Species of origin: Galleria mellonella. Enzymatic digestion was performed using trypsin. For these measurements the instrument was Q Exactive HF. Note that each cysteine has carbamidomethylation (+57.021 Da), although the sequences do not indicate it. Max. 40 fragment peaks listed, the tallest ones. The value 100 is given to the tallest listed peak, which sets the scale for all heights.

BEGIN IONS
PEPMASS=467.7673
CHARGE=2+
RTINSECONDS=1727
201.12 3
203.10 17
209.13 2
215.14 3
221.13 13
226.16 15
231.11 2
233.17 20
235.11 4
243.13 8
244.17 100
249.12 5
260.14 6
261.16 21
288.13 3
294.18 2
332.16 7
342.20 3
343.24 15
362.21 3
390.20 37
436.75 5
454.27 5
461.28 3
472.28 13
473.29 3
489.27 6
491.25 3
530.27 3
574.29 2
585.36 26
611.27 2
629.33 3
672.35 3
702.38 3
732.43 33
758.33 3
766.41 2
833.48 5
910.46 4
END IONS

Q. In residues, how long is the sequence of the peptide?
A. Its length is 8 residues.

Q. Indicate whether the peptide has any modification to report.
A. No, none to report.

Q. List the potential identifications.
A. {"TTFLEVPK": "confident"}

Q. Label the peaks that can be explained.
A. y2 (244.17), internal-FLE (390.20), y6 (732.43), y5 (585.36), internal-FL (261.16), internal-FL-CO (233.17), b2 (203.10), y2-H2O (226.16), y3 (343.24), internal-TF-CO (221.13), y4 (472.28), internal-LE (243.13), b3-H2O (332.16), internal-FLEV (489.27), y7 (833.48), internal-TF (249.12), y4-H2O (454.27), internal-TFLE (491.25), internal-TFL (362.21), internal-LEV (342.20), internal-LE-CO (215.14), b5-H2O (574.29), internal-TF-H2O (231.11)

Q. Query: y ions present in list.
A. y2, y3, y4, y5, y6 and y7.

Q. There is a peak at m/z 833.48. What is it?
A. Peak at m/z 833.48, assigned y7: the last 7 residues (TFLEVPK), charge 1+.

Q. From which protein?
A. Hemolin (C7ASJ3), residues 124 to 131 (shared; other genes: 1).

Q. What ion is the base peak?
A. That's y2 at m/z 244.17, in other words the last 2 residues (PK), charge 1+.